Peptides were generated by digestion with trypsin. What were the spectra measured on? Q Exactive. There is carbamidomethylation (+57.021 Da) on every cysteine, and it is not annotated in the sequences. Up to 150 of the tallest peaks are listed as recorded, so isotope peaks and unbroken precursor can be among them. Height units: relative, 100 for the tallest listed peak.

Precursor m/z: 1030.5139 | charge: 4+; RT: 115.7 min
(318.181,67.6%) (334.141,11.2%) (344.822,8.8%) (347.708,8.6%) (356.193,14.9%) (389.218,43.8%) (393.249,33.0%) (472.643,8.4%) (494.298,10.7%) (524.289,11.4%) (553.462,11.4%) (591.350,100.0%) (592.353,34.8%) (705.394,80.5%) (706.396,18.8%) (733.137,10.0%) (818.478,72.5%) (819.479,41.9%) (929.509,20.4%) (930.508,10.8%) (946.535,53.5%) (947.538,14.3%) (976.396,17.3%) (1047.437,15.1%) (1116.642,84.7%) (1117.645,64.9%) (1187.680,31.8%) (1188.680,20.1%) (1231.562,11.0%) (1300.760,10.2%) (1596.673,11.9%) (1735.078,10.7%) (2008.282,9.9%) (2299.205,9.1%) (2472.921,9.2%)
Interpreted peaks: 393.249 (y3 +FVK), 494.298 (y4 +T), 591.350 (y5 +P), 705.394 (y6 +N), 818.478 (y7 +L), 946.535 (y8 +Q), 1116.642 (y10 +GI), 1187.680 (y11 +A), 1300.760 (y12 +L), 318.181 (b3 +GFL), 389.218 (b4 +A), 929.509 (y8-17), 334.141 (int(FDA)), 356.193 (int(QLN)), 592.353 (y5 isotope), 706.396 (y6 isotope), 819.479 (y7 isotope), 930.508 (y8-17 isotope), 947.538 (y8 isotope), 1117.645 (y10 isotope), 1188.680 (y11 isotope)
Assignment: GFLAYTEDQVVSSDFISDTHSSVFDALAGIQLNPTFVK
Confidence in the match: 0.90
Runners-up: -
Mass error: +2.5 ppm
Share of listed intensity explained: 85%
Backbone bonds with an ion: 11 of 37
Neutral mass: 4118.026 Da
Order not fixed by the main ion series: G1-L3, Y5-A26, G29-I30, F36-K38